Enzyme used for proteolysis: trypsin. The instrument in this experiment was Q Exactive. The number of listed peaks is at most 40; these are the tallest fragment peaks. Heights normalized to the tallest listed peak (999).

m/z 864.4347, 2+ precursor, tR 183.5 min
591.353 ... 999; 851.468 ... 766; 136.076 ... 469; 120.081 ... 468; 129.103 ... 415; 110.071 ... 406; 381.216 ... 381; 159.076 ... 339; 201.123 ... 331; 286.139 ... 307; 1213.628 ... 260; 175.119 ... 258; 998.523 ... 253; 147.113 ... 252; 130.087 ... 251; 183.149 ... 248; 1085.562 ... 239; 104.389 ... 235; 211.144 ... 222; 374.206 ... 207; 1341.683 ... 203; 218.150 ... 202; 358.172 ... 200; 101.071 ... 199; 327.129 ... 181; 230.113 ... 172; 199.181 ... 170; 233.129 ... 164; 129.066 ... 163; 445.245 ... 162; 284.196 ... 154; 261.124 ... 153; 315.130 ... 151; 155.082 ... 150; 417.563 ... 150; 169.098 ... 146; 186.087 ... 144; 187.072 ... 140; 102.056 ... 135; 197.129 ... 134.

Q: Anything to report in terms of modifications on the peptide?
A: No.

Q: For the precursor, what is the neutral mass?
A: 1726.855 Da. Working: subtract the proton mass 1.00728 from the m/z, then multiply by 2.

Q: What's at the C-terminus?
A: K, lysine.

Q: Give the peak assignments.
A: 147.113 = y1; 218.150 = y2; 381.216 = y3; 591.353 = y5; 851.468 = y7; 998.523 = y8; 1085.562 = y9; 1213.628 = y11; 1341.683 = y13; 187.072 = b2; 286.139 = b3; 129.103 = y1-H2O; 130.087 = y1-NH3; 201.123 = y2-NH3; 159.076 = a2; 101.071 = int. GA-CO; 129.066 = int. GA; 183.149 = int. PI-CO; 186.087 = int. GAG; 211.144 = int. PI; 230.113 = int. TGA; 233.129 = int. PY-CO; 261.124 = int. PY; 374.206 = int. YPI; 445.245 = int. PIYA; 120.081 = imm(F); 136.076 = imm(Y)

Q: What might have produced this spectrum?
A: ADVTGAGASFPYPIYAK
Estimated probability: 99%

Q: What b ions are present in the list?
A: b2 and b3.

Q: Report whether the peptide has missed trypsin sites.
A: Zero missed sites.

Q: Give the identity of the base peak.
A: The identity of the m/z 591.353 peak is y5: the last 5 residues (PIYAK), charge 1+.

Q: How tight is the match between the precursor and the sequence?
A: theoretical_mz=864.4356; error=-1.0 ppm.